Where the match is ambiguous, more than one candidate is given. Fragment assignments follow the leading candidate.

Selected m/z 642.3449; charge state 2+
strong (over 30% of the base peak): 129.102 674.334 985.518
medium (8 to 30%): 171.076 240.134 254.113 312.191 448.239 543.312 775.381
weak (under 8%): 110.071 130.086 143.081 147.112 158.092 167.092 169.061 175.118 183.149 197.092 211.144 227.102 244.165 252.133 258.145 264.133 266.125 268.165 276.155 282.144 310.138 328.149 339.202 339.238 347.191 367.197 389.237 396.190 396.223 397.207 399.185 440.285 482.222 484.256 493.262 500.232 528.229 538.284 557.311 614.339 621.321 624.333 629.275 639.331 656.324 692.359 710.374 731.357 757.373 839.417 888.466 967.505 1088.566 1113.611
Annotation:
y1-H2O+	129.102
y1-NH3+	130.086
a1+	143.081
y1+	147.112
b1+	171.076
internal PI-CO	183.149
internal PI	211.144
internal PE	227.102
y2-H2O+	258.145
y2+	276.155
b2-NH3+	282.144
internal TPE-H2O	310.138
internal PIT	312.191
internal TPE	328.149
internal KPI	339.238
y3+	347.191
b3+	396.223
internal PETA	399.185
internal KPIT	440.285
y4+	448.239
y9-H2O++	484.256
y9++	493.262
internal PETAE	528.229
internal PITPE	538.284
y10++	557.311
internal PITPET	639.331
y6-H2O+	656.324
y6+	674.334
y7-H2O+	757.373
y7+	775.381
y8+	888.466
y9-H2O+	967.505
y9+	985.518
y10+	1113.611
Potential peptides:
1. [Acetyl]-QKPITPETAEK, probability 0.99
Calculated monoisotopic mass: 1282.6769 Da; Bonds covered: 9 of 10; Protein's organism: Homo sapiens; Residues whose order the peaks leave open: P6-E7

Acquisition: In terms of species, the sample is from Homo sapiens. Digestion protease: trypsin. Fragmentation: HCD.